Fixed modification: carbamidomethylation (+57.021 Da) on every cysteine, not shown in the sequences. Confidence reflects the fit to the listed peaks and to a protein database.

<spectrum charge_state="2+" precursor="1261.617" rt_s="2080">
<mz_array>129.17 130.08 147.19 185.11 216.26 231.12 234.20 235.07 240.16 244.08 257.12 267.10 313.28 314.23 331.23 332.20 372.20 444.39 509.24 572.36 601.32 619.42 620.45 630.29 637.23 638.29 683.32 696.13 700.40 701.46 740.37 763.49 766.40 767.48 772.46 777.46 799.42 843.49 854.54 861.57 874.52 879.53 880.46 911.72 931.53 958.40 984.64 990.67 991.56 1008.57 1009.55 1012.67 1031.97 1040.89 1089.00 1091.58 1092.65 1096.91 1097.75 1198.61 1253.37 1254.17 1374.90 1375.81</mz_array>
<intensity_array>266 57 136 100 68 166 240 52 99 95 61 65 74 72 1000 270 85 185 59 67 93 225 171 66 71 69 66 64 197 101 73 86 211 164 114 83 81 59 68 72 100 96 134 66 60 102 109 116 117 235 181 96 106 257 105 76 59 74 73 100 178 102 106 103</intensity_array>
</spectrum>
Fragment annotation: y3 at 331.23 | y1-H2O at 129.17 | y2 at 234.20 | b8 at 1008.57 | b5-H2O at 619.42 | b6 at 766.40 | y6 at 700.40 | y4 at 444.39 | b8 13C at 1009.55 | y1 at 147.19 | b8-NH3 at 991.56 | b8-H2O at 990.67 | y6 13C at 701.46 | b7 at 879.53 | y11++ at 601.32 | b3 at 372.20 | y3-H2O at 313.28 | b7-H2O at 861.57 | b15++ at 854.54 | y2-H2O at 216.26 | y5 at 572.36
Possible identities:
#1 ELEKHEIEPSESVEADQQIPSK (0.99)
Modified residues: none
Chemical formula: C107H172N28O42
Calculated monoisotopic mass: 2521.2184 Da
Explained intensity: 47%
Bonds covered: 12 of 21
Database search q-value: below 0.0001
Residues the ladder does not order: E1-E3, K4-E6, P9-E11, S12-A15

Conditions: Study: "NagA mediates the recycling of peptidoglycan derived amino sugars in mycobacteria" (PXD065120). The biological source of the sample is Mycolicibacterium smegmatis. The sample: material: whole cells; medium: Middlebrook 7H9; time: mid-exponential phase (OD600 0.8); genotype: wild type. The proteins had been digested by trypsin. Instrument: Orbitrap Fusion. Fragment masses are of low resolution, good to about 0.5 m/z.